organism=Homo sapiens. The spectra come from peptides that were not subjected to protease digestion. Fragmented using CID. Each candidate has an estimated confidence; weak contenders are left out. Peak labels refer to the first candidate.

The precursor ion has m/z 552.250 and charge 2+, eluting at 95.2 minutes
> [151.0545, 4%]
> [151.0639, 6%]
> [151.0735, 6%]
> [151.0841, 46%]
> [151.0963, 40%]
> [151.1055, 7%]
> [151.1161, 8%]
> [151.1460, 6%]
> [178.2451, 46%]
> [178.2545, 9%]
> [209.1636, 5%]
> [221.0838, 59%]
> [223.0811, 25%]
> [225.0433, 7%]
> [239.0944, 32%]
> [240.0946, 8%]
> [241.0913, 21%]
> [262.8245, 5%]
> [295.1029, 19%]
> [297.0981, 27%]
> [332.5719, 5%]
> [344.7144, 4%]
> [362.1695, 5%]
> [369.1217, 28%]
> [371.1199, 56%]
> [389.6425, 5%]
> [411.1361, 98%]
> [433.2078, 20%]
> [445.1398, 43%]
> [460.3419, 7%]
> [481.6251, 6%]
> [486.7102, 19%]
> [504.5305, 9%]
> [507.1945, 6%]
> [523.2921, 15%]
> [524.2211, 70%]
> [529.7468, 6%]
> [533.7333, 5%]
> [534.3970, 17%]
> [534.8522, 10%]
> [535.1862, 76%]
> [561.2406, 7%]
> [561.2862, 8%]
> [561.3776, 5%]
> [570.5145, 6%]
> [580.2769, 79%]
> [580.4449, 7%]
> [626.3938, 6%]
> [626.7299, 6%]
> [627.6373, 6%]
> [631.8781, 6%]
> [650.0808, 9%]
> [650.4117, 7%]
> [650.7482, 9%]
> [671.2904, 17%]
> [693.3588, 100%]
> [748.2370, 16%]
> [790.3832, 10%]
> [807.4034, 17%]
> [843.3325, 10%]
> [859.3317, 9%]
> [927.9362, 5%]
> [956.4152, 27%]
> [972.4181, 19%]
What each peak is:
693.36 → b6
411.14 → y3
580.28 → b5
524.22 → y4
433.21 → b4
671.29 → y5
807.40 → b7
790.38 → b7-NH3
507.19 → y4-NH3
362.17 → b3
Best match: VFDAFLNM[Oxidation]M
How sure: toss-up
Alternative assignments: VFDAFLNMM[Oxidation] - long shot
The fragments leave the site open.
Organism: Homo sapiens
Observed mass: 1102.485 Da